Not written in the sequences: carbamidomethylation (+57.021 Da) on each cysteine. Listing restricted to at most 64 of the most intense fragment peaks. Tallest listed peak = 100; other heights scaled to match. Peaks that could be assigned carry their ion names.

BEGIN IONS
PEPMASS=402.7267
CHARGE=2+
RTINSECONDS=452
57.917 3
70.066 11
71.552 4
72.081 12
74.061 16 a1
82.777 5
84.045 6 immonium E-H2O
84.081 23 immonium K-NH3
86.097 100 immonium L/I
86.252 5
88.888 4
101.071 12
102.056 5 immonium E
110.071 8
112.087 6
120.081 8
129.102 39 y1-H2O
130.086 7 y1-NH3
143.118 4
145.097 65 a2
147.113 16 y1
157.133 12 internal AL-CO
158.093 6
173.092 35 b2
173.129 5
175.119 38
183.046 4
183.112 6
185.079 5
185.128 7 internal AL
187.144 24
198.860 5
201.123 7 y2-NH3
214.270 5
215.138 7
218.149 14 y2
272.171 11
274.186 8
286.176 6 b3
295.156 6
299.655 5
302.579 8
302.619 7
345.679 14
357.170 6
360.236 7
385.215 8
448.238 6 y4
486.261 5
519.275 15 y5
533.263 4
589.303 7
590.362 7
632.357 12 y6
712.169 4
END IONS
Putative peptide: TALATEAK
Estimated confidence: 98%
Other candidates: none in contention
Modified residues: none | Formula: C34H61N9O13 | Intensity explained: 57% | Bonds covered: 5 of 7 | Species: Aspergillus brasiliensis

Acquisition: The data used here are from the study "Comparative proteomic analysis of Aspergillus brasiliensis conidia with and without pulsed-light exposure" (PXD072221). The specimen is from Aspergillus brasiliensis CBS 101740. Sample conditions: strain: CBS 101740; material: conidia; treatment: untreated control; dose: 0 J/cm2. Digestion was done with trypsin. Tandem mass spectra were obtained on Q Exactive HF.